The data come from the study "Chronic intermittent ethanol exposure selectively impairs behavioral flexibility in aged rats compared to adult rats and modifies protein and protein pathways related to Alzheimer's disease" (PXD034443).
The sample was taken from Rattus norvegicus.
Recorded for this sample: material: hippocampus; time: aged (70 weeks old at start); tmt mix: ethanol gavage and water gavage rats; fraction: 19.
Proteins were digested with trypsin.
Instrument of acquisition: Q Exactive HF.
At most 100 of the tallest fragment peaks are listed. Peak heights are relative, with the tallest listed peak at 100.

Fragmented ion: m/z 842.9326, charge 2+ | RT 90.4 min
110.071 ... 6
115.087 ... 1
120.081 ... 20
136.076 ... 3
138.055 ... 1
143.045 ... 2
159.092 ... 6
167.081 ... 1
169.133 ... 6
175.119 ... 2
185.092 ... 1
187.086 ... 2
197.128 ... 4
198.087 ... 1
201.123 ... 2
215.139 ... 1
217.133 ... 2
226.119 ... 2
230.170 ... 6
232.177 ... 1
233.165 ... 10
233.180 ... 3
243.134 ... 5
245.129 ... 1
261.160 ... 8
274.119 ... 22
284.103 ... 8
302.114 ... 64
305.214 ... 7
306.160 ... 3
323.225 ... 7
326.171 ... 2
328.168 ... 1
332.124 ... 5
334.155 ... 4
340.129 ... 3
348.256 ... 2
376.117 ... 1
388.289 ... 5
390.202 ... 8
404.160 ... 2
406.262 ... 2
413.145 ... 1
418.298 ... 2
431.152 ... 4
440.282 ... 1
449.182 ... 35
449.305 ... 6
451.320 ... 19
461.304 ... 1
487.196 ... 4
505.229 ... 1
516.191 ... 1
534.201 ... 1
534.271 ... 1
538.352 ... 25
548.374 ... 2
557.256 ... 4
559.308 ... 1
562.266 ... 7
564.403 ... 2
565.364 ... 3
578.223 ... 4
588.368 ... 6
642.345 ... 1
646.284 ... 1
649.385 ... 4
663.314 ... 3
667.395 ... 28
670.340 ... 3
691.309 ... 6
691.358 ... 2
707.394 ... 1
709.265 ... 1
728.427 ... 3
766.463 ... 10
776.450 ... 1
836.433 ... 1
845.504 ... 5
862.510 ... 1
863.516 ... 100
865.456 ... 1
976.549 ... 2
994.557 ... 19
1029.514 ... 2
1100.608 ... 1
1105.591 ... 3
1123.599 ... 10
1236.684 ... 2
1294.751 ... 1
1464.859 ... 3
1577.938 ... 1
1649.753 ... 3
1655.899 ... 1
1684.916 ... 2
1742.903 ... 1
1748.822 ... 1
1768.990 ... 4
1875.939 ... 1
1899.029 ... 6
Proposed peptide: DWFIEMPVESK(+304.21)
Match confidence: very strong
Modified residues: a TMTpro tag on K11 | Chemical formula: C72[13C]7H118N14[15N]2O22S | Calculated monoisotopic mass: 1683.8503 Da | Bond coverage: 9 of 10 | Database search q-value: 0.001 | Protein match: Microtubule-associated protein 2 (Map2, P15146) | Protein's organism: Rattus norvegicus | Observed mass: 1683.851 Da
Peak annotations: 120.08: immonium F, 159.09: immonium W, 169.13: int PV-CO, 197.13: int PV, 215.14: int IE-CO, 233.17: int FI-CO, 243.13: int IE, 261.16: int FI, 274.12: a2, 284.10: b2-H2O, 302.11: b2, 305.21: intact tag, 306.16: int WF-CO, 326.17: int PVE, 328.17: int MPV, 334.16: int WF, 390.20: int FIE, 449.18: b3, 451.32: y1, 534.27: a4, 538.35: y2, 562.27: b4, 649.39: y3-H2O, 663.31: a5, 667.40: y3, 691.31: b5, 766.46: y4, 845.50: y5-H2O, 863.52: y5, 976.55: y6-H2O, 994.56: y6, 1105.59: y7-H2O, 1123.60: y7, 1236.68: y8